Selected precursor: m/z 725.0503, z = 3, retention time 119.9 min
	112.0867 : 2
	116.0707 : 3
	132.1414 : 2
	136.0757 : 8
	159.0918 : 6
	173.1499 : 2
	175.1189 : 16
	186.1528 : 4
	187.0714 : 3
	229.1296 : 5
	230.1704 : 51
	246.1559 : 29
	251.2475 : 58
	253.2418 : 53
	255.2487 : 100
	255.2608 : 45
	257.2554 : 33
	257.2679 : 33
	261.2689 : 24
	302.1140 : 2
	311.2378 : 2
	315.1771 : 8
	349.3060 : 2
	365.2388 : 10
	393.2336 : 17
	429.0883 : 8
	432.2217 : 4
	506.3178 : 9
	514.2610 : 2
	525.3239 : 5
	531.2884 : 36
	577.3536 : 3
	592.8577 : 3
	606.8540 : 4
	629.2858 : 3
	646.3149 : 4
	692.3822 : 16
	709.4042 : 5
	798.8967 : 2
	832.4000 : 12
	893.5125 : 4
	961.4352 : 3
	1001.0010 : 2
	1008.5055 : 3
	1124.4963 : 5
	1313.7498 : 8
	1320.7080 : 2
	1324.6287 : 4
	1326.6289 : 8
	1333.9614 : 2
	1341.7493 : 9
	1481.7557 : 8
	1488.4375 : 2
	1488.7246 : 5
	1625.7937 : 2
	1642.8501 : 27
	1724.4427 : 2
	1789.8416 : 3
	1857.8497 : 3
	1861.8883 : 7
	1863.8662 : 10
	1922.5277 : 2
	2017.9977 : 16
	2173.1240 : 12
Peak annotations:
- 112.0867: R-NH3 immonium
- 136.0757: Y immonium
- 159.0918: W immonium
- 175.1189: y1+
- 229.1296: y2-NH3+
- 230.1704: whole tag
- 246.1559: y2+
- 365.2388: a1+
- 393.2336: b1+
- 432.2217: y4+
- 506.3178: b2+
- 514.2610: y5-NH3+
- 525.3239: b5++
- 531.2884: y5+
- 577.3536: b3+
- 606.8540: b6++
- 629.2858: y6-NH3+
- 646.3149: y6+
- 692.3822: b4+
- 798.8967: y11++
- 832.4000: y7+
- 961.4352: y8+
- 1124.4963: y9+
- 1313.7498: a7+
- 1341.7493: b7+
- 1481.7557: y10+
- 1642.8501: b9+
- 2173.1240: p+
Proposed sequence: (tmt)-YLADK(tmt)YEWDVGEAR 99%
Monoisotopic mass: 2172.1257 Da; Precursor mass error: +1.5 ppm; Measured neutral mass: 2172.129 Da; Residues the ladder does not order: G11-E12

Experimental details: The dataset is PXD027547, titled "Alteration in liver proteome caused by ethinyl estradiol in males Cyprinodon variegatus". Sample: Cyprinodon variegatus. Conditions of this sample: run type: fraction series; material: liver; sex: male; TMT mix: 5 ethinyl estradiol 100 ng/L pools and 5 solvent control (DMSO) pools; time: 7 days exposure. Enzyme used for proteolysis: trypsin. The measurements were made on LTQ Orbitrap Elite.